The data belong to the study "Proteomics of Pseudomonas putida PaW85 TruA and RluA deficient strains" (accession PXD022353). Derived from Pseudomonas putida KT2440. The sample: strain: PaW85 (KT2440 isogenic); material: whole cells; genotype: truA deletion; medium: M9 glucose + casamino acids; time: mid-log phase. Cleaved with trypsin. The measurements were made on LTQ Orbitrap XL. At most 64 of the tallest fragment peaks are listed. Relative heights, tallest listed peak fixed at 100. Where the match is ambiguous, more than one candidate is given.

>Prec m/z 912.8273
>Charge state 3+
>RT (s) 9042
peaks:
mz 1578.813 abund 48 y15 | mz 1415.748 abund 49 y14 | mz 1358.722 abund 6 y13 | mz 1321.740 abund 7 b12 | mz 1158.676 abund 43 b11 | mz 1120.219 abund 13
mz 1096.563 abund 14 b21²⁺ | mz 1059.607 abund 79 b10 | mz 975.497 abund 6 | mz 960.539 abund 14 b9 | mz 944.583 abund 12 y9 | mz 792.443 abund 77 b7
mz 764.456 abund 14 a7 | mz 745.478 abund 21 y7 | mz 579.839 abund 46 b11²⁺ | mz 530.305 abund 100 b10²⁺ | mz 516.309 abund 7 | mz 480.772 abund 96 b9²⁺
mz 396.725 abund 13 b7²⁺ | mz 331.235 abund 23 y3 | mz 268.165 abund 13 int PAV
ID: LRHSANIPAVVYGGNQDAQSLTILAK
Conf.: highly likely
Mods: none; Elemental formula: C120H198N36O37; Calculated monoisotopic mass: 2735.4719 Da; Error: -4.3 ppm; Share of listed intensity explained: 96%; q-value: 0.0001; Source protein: Large ribosomal subunit protein bL25 (rplY, Q88PX7); Precursor neutral mass: 2735.460 Da; Stretches of unproven order: L1-I7, P8-A9, G14-D17, A18-Q19, S20-L21, T22-I23, L24-K26